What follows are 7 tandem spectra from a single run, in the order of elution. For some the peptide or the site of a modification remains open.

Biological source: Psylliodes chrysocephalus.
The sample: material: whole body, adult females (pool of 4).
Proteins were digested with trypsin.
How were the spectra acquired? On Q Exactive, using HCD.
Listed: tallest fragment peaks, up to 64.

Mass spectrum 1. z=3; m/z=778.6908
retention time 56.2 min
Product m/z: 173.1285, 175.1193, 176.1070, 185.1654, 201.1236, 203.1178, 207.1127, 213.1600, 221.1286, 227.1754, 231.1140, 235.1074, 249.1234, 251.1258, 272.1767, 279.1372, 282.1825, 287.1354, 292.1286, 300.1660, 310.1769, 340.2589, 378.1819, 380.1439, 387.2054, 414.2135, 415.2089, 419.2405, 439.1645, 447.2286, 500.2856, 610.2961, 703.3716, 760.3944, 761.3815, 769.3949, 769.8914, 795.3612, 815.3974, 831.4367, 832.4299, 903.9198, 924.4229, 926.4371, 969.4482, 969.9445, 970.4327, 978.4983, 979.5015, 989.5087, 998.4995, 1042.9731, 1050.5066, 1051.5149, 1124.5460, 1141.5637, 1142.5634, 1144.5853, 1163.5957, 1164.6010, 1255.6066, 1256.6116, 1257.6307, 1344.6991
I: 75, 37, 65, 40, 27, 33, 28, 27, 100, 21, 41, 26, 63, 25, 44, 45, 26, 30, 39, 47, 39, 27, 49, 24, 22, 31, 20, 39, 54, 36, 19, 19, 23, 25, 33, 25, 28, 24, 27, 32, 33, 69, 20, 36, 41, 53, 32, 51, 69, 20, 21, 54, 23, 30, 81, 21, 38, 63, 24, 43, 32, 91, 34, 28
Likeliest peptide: FTFMC[+57.0215]QVTGHPTPTMTWYK selected as M+1
Confidence in the match: 0.90
Other possibilities: n/a
Elemental formula: C107H153N25O28S3
Theoretical neutral mass: 2332.0479 Da
Protein's organism: Psylliodes chrysocephalus
Peak assignments: [(221.1286, "a2"), (231.1140, "b2-H2O"), (249.1234, "b2"), (310.1769, "y2"), (378.1819, "b3-H2O"), (815.3974, "y14-NH3^2+"), (903.9198, "y15^2+"), (926.4371, "y7"), (969.4482, "y16^2+"), (969.9445, "y16^2+ isotope"), (1042.9731, "y17^2+"), (1124.5460, "y9")]

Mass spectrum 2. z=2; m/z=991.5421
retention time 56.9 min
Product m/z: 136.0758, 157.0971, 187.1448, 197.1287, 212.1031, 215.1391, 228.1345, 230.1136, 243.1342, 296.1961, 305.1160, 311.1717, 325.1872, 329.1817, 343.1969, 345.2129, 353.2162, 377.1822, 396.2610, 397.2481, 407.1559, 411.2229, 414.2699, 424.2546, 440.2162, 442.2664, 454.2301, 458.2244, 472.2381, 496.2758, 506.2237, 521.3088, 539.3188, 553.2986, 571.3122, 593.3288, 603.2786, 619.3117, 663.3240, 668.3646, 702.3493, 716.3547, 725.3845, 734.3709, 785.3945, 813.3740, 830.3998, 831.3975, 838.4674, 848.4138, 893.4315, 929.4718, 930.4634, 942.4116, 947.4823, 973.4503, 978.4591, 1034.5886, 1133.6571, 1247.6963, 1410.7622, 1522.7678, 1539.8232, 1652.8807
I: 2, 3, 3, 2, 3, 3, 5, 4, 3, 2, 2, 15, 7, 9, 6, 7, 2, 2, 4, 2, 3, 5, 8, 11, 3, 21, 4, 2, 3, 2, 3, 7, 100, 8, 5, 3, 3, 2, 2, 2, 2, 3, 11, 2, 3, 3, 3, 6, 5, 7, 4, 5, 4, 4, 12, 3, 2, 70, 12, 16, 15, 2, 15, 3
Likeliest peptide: VGATIEYNVPVIGEPPPTK selected as M+1
Confidence in the match: 0.99
Other possibilities: n/a
Elemental formula: C91H145N21O28
Theoretical neutral mass: 1980.0568 Da
Protein's organism: Psylliodes chrysocephalus
Peak assignments: [(136.0758, "imm. Y"), (157.0971, "b2"), (187.1448, "int. TI-CO"), (197.1287, "int. VP"), (212.1031, "int. GAT-H2O"), (215.1391, "int. TI"), (228.1345, "b3"), (230.1136, "int. GAT"), (243.1342, "int. IE"), (296.1961, "int. VPV"), (311.1717, "b4-H2O"), (329.1817, "b4"), (343.1969, "int. GATI"), (345.2129, "y3"), (377.1822, "int. YNV"), (407.1559, "int. EYN"), (414.2699, "a5"), (424.2546, "b5-H2O"), (442.2664, "b5"), (496.2758, "int. PVIGE"), (506.2237, "int. EYNV"), (521.3088, "y5-H2O"), (539.3188, "y5"), (553.2986, "b6-H2O"), (571.3122, "b6"), (593.3288, "int. PVIGEP"), (668.3646, "y6"), (716.3547, "b7-H2O"), (725.3845, "y7"), (734.3709, "b7"), (830.3998, "b8-H2O"), (831.3975, "b8-H2O isotope"), (838.4674, "y8"), (848.4138, "b8"), (929.4718, "b9-H2O"), (930.4634, "b9-NH3"), (947.4823, "b9"), (1034.5886, "y10"), (1133.6571, "y11"), (1247.6963, "y12"), (1410.7622, "y13"), (1522.7678, "b15-NH3"), (1652.8807, "y15")]

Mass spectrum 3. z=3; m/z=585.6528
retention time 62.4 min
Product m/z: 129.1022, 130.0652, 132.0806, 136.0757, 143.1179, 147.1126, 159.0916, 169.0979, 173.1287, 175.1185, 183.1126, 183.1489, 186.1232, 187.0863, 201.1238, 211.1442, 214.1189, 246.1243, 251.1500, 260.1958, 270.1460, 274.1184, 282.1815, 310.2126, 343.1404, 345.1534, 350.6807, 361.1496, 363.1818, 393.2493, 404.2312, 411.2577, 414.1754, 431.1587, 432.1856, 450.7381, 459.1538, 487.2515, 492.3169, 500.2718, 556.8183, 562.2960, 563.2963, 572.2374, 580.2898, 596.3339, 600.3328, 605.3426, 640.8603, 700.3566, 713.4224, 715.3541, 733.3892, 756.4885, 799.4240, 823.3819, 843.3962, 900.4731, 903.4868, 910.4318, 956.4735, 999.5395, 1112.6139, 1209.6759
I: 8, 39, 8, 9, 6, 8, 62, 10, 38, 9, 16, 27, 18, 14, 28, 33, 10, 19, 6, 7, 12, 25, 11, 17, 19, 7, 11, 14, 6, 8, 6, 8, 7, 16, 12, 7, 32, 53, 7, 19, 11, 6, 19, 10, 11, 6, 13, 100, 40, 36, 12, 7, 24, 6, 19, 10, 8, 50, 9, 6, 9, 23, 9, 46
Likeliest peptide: ISSWAPLVTVHSLMGR selected as M+1
Confidence in the match: 0.99
Other possibilities: n/a
Elemental formula: C79H128N22O21S
Theoretical neutral mass: 1752.9345 Da
Protein's organism: Psylliodes chrysocephalus
Peak assignments: [(159.0916, "imm. W"), (169.0979, "int. AP"), (173.1287, "a2"), (175.1185, "y1"), (183.1126, "b2-H2O"), (183.1489, "int. PL-CO"), (201.1238, "b2"), (211.1442, "int. PL"), (246.1243, "int. SW-CO"), (270.1460, "b3-H2O"), (274.1184, "int. SW"), (282.1815, "int. APL"), (310.2126, "int. PLV"), (343.1404, "int. SSW-H2O"), (345.1534, "int. SWA"), (350.6807, "y6^2+"), (361.1496, "int. SSW"), (363.1818, "y3"), (411.2577, "int. PLVT"), (432.1856, "int. SSWA"), (450.7381, "y8^2+"), (500.2718, "y9^2+"), (556.8183, "y10^2+"), (563.2963, "y5"), (596.3339, "b11^2+"), (605.3426, "y11^2+"), (640.8603, "y12^2+"), (700.3566, "y6"), (799.4240, "y7"), (900.4731, "y8"), (999.5395, "y9"), (1112.6139, "y10"), (1209.6759, "y11")]

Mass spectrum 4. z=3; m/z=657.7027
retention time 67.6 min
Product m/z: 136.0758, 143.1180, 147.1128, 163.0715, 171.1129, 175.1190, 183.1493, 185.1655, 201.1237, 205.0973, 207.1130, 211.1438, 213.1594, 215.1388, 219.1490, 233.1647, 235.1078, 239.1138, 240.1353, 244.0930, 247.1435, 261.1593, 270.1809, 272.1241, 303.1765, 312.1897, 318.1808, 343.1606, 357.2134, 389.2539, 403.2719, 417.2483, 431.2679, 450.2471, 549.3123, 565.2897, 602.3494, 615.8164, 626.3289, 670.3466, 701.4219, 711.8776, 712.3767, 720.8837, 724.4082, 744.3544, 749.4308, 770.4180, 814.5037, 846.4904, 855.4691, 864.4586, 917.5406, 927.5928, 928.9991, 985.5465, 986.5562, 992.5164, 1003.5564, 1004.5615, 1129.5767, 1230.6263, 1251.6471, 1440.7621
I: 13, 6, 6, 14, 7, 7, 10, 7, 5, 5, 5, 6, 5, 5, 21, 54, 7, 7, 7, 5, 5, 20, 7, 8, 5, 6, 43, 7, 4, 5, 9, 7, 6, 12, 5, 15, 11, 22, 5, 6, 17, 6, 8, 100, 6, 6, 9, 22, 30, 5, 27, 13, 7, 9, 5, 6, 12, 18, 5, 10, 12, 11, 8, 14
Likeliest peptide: LFGLVPITHQDSLVFAGR selected as M+1
Confidence in the match: 0.99
Other possibilities: n/a
Elemental formula: C92H144N24O24
Theoretical neutral mass: 1969.0785 Da
Protein's organism: Psylliodes chrysocephalus
Peak assignments: [(143.1180, "int. GL-CO"), (171.1129, "int. GL"), (175.1190, "y1"), (183.1493, "int. PI-CO"), (185.1655, "int. LV-CO"), (201.1237, "int. SL"), (205.0973, "int. FG"), (211.1438, "int. PI"), (213.1594, "int. LV"), (215.1388, "int. IT"), (219.1490, "int. VF-CO"), (233.1647, "a2"), (239.1138, "int. TH"), (244.0930, "int. QD"), (247.1435, "int. VF"), (261.1593, "b2"), (270.1809, "int. GLV"), (303.1765, "y3"), (312.1897, "int. PIT"), (318.1808, "b3"), (403.2719, "a4"), (417.2483, "int. FGLV"), (431.2679, "b4"), (450.2471, "y4"), (549.3123, "y5"), (565.2897, "y10^2+"), (615.8164, "y11^2+"), (711.8776, "y13-H2O^2+"), (712.3767, "y13-NH3^2+"), (720.8837, "y13^2+"), (749.4308, "y7"), (770.4180, "y14^2+"), (855.4691, "y16^2+"), (864.4586, "y8"), (928.9991, "y17^2+"), (985.5465, "parent^2+"), (992.5164, "y9"), (1129.5767, "y10"), (1230.6263, "y11"), (1440.7621, "y13")]

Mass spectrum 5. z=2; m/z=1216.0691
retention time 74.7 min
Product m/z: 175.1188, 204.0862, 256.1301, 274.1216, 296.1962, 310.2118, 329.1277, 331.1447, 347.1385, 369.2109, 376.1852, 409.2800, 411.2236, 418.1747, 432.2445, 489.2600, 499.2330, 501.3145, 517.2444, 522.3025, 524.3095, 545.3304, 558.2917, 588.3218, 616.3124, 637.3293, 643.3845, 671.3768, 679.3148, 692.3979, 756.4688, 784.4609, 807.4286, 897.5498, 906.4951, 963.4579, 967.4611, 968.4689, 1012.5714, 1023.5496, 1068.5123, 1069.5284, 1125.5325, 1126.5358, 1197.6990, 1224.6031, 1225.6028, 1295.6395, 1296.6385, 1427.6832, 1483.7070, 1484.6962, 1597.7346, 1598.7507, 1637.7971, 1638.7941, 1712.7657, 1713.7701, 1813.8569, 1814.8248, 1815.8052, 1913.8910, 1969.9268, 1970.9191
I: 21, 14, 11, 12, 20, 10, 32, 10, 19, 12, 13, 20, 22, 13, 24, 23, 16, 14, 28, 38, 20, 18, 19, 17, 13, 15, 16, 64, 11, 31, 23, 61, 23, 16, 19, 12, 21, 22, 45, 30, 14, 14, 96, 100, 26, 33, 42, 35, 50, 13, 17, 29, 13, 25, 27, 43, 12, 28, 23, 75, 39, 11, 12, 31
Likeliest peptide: VSC[+57.0215]LGVTDNGMAVGTGSWDSFLR selected as M+2
Confidence in the match: 0.75
Other possibilities: VSC[+57.0215]LGVTDN[+0.9840]GMAVGTGSWDSFLR selected as M+1 (0.25)
A deamidated peptide is hard to tell from a heavier isotope of the unmodified one.
Protein's organism: Psylliodes chrysocephalus
Peak assignments (best match): [(175.1188, "y1"), (329.1277, "b3-H2O"), (331.1447, "int. C[+57.0215]LG"), (347.1385, "b3"), (418.1747, "int. SC[+57.0215]LG"), (499.2330, "b5-H2O"), (517.2444, "b5"), (522.3025, "y4"), (588.3218, "a6"), (616.3124, "b6"), (637.3293, "y5"), (967.4611, "y8"), (968.4689, "y8 isotope"), (1068.5123, "y9"), (1125.5325, "y10"), (1126.5358, "y10 isotope"), (1224.6031, "y11"), (1225.6028, "y11 isotope"), (1295.6395, "y12"), (1296.6385, "y12 isotope"), (1483.7070, "y14"), (1597.7346, "y15"), (1598.7507, "y15 isotope"), (1712.7657, "y16"), (1713.7701, "y16 isotope"), (1969.9268, "y19"), (1970.9191, "y19 isotope")]

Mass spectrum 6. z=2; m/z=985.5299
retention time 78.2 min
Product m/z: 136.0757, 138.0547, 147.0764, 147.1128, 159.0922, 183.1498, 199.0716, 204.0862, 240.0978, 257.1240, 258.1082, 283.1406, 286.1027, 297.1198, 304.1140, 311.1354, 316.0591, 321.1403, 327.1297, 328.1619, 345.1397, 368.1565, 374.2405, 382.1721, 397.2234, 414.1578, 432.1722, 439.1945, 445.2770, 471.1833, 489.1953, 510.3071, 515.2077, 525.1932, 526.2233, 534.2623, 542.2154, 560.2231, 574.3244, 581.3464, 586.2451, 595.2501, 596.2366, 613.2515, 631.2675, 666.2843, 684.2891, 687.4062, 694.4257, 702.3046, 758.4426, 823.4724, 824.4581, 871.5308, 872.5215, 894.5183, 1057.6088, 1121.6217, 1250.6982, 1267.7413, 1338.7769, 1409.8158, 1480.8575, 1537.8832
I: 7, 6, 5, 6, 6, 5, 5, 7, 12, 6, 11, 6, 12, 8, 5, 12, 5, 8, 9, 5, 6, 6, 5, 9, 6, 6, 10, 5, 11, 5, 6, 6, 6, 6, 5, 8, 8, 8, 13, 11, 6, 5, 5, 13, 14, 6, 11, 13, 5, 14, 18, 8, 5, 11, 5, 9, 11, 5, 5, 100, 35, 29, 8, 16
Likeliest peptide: SSEQGAAAPLWLALEANLK selected as M+1
Confidence in the match: 0.99
Other possibilities: n/a
Elemental formula: C88H141N23O28
Theoretical neutral mass: 1968.0316 Da
Protein's organism: Psylliodes chrysocephalus
Peak assignments: [(147.0764, "a2"), (147.1128, "y1"), (159.0922, "imm. W"), (240.0978, "int. EQ-H2O"), (257.1240, "int. QGA"), (258.1082, "int. EQ"), (286.1027, "b3-H2O"), (304.1140, "b3"), (327.1297, "int. SEQ-H2O"), (328.1619, "int. QGAA"), (345.1397, "int. SEQ"), (374.2405, "y3"), (397.2234, "int. PLW"), (414.1578, "b4-H2O"), (432.1722, "b4"), (445.2770, "y4"), (471.1833, "b5-H2O"), (489.1953, "b5"), (510.3071, "int. PLWL"), (542.2154, "b6-H2O"), (574.3244, "y5"), (581.3464, "int. PLWLA"), (613.2515, "b7-H2O"), (631.2675, "b7"), (684.2891, "b8-H2O"), (687.4062, "y6"), (694.4257, "int. PLWLAL"), (702.3046, "b8"), (758.4426, "y7"), (824.4581, "y16-H2O^2+"), (871.5308, "y8"), (1057.6088, "y9"), (1267.7413, "y11"), (1338.7769, "y12"), (1409.8158, "y13"), (1480.8575, "y14"), (1537.8832, "y15")]

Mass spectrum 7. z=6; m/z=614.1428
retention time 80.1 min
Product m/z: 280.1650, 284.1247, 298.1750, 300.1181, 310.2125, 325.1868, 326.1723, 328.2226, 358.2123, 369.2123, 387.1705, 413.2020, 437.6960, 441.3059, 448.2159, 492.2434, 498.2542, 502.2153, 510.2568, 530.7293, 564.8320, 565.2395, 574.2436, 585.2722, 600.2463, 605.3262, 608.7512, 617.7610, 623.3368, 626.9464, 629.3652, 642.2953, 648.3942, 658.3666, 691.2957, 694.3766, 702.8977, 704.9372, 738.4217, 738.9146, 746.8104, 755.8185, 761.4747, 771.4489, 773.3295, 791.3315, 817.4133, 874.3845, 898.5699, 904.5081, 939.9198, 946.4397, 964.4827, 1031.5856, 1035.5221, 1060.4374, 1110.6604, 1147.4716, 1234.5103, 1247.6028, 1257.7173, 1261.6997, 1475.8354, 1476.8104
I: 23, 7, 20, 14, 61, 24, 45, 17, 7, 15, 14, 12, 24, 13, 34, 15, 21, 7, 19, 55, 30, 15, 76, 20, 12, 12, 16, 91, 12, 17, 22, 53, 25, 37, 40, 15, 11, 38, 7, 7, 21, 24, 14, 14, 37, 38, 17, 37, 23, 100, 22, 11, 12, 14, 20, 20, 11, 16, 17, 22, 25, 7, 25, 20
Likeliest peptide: LTLLSTIRPDFFAPDLPSIAEFSSGETMGHSADR selected as M+1
Confidence in the match: 0.99
Other possibilities: n/a
Elemental formula: C163H252N42O53S
Theoretical neutral mass: 3677.8036 Da
Protein's organism: Psylliodes chrysocephalus
Peak assignments: [(280.1650, "int. LPS-H2O"), (284.1247, "int. APD"), (298.1750, "int. LPS"), (310.2125, "b3-H2O"), (326.1723, "int. PDL"), (328.2226, "b3"), (369.2123, "int. PSIA"), (387.1705, "y7^2+"), (413.2020, "int. DLPS"), (437.6960, "y8^2+"), (441.3059, "b4"), (448.2159, "y4"), (498.2542, "int. PSIAE"), (502.2153, "y9^2+"), (510.2568, "int. PDLPS"), (530.7293, "y10^2+"), (565.2395, "y11-H2O^2+"), (574.2436, "y11^2+"), (585.2722, "y5"), (608.7512, "y12-H2O^2+"), (617.7610, "y12^2+"), (623.3368, "int. PDLPSI"), (626.9464, "y18^3+"), (629.3652, "b11^2+"), (642.2953, "y6"), (691.2957, "y13^2+"), (694.3766, "b12-NH3^2+"), (702.8977, "b12^2+"), (738.4217, "b13^2+"), (746.8104, "y14-H2O^2+"), (755.8185, "y14^2+"), (773.3295, "y7"), (791.3315, "y15^2+"), (874.3845, "y8"), (898.5699, "b8"), (939.9198, "y18^2+"), (1060.4374, "y10"), (1110.6604, "b10"), (1147.4716, "y11"), (1234.5103, "y12"), (1257.7173, "b11"), (1475.8354, "b13")]